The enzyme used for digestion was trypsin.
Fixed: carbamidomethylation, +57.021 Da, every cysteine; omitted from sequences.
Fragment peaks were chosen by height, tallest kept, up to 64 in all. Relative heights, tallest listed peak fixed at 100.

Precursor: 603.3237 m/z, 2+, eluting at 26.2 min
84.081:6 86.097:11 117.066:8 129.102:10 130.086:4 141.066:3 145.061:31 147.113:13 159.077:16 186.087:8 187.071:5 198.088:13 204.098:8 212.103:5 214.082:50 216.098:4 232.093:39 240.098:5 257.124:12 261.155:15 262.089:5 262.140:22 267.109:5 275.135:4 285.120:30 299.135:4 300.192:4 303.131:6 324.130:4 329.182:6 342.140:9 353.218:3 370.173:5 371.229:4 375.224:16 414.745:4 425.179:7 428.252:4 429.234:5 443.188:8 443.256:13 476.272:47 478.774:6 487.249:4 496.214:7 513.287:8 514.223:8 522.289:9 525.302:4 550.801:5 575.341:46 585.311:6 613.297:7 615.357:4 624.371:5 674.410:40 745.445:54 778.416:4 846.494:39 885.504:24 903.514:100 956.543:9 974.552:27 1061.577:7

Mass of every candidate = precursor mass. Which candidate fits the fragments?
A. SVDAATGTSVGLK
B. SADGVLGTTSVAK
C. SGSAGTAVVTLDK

Option C: SGSAGTAVVTLDK. The counts of b and y ions that match are 1 for A, 2 for B and 14 for C.

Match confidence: high, 99%
What each peak is: 84.081 is imm K-NH3; 86.097 is imm L/I; 117.066 is a2; 129.102 is y1-H2O; 130.086 is y1-NH3; 141.066 is int. SA-H2O; 145.061 is b2; 147.113 is y1; 159.077 is int. SA; 198.088 is int. GSA-H2O; 204.098 is a3; 214.082 is b3-H2O; 216.098 is int. GSA; 232.093 is b3; 262.140 is y2; 275.135 is a4; 285.120 is b4-H2O; 300.192 is int. VVT; 303.131 is b4; 329.182 is int. GTAV; 342.140 is b5-H2O; 371.229 is int. TAVV; 375.224 is y3; 414.745 is y8-H2O++; 429.234 is int. VTLD; 443.188 is b6-H2O; 443.256 is y9-H2O++; 476.272 is y4; 478.774 is y10-H2O++; 514.223 is b7-H2O; 522.289 is y11-H2O++; 550.801 is y12-H2O++; 575.341 is y5; 613.297 is b8-H2O; 674.410 is y6; 745.445 is y7; 846.494 is y8; 885.504 is y9-H2O; 903.514 is y9; 956.543 is y10-H2O; 974.552 is y10; 1061.577 is y11